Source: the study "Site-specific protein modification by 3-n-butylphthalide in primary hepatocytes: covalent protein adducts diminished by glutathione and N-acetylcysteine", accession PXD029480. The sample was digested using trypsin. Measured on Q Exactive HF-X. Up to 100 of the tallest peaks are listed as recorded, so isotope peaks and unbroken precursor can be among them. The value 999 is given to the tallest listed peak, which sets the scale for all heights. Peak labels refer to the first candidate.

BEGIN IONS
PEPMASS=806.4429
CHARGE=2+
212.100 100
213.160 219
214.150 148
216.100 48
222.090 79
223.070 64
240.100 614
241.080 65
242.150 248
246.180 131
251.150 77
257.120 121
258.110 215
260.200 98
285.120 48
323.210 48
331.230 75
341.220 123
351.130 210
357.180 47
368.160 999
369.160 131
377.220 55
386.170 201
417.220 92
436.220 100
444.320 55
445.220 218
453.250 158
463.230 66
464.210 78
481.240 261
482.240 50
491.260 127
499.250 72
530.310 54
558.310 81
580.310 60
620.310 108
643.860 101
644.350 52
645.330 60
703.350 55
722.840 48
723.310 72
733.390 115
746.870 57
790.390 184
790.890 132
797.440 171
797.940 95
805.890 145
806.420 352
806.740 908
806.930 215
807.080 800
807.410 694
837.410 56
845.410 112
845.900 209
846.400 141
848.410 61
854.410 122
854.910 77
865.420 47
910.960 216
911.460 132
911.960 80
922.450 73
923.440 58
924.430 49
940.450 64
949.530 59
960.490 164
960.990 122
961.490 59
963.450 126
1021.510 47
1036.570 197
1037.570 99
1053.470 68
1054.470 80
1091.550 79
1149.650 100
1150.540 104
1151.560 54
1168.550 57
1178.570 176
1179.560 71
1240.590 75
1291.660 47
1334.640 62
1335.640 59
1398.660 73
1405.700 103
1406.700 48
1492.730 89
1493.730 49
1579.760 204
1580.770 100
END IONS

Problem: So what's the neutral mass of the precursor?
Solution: In daltons, 1610.871, from (m/z − 1.00728) × 2.

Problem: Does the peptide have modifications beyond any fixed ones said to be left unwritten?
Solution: The answer is no.

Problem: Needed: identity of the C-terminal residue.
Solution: Lysine, written K.

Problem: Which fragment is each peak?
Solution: 260.200 y2 +IK, 331.230 y3 +A, 444.320 y4 +L, 949.530 y9, 1036.570 y10 +S, 1149.650 y11 +L, 643.860 y12²⁺ +H, 463.230 b4, 940.450 b9, 1168.550 b11 +VE, 733.390 b14²⁺ +LAI, 445.220 b4-H2O, 558.310 b5-H2O, 645.330 b6-H2O, 865.420 b8-H2O, 922.450 b9-H2O, 1021.510 b10-H2O, 1150.540 b11-H2O, 797.440 p-H2O²⁺, 797.940 p-H2O²⁺ isotope, 1037.570 y10 isotope

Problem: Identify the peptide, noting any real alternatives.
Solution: EPVHLSGYGVELAIK - almost certain

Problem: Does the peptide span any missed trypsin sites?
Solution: It has none.